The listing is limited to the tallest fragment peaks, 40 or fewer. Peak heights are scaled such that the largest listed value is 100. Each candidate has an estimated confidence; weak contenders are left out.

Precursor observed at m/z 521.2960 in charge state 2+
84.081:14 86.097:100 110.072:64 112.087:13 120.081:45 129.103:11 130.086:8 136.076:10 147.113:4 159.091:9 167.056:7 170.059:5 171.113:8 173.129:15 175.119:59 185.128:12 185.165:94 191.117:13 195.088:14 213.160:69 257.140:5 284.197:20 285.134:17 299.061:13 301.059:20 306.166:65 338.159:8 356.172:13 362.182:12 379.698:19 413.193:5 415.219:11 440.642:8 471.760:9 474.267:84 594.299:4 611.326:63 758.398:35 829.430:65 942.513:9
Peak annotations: y1 +R (175.119) | y4 +GLE (474.267) | y5 +H (611.326) | y5++ (306.166) | y6 +F (758.398) | y6++ (379.698) | y7 +A (829.430) | y7++ (415.219) | y8 +L (942.513) | y8++ (471.760) | b2 +VL (213.160) | b3 +A (284.197) | y5-NH3 (594.299) | a2 (185.165) | internal GL (171.113) | internal LA (185.128) | internal HG (195.088) | internal FH-CO (257.140) | internal FH (285.134) | internal AFH (356.172) | internal AFHG (413.193) | imm. L/I (86.097) | imm. H (110.072) | imm. R-NH3 (112.087) | imm. F (120.081)
Top hit: VLAFHGLER
Estimated confidence: 0.99
Other contenders: -
Calculated monoisotopic mass: 1040.5767 Da; Mass error: +0.7 ppm; Bonds covered: 6 of 8; Precursor neutral mass: 1040.577 Da; Order not shown by the fragments: G6-E8

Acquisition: The sample derives from Hyphomicrobium sp. MC8b. Recorded for this sample: strain: MC8b; material: cells; medium: mineral minimal medium; time: exponential phase; genome: PRJEB40967. enzyme=trypsin. The mass spectrometer was Q Exactive HF.